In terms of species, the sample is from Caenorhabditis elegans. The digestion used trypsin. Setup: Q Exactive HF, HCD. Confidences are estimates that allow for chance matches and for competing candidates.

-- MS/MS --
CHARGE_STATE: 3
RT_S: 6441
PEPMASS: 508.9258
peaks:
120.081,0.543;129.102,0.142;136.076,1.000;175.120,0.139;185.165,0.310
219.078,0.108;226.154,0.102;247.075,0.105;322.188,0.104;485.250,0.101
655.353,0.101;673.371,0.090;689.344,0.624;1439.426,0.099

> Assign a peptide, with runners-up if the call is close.
1. KPFAQTYGFYFR | 0.99

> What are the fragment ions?
120.081 -> F immonium; 136.076 -> Y immonium; 175.120 -> y1; 226.154 -> b2; 322.188 -> y2; 485.250 -> y3; 655.353 -> b6-18; 673.371 -> b6; 689.344 -> y5

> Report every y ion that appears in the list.
y1, y2, y3 and y5.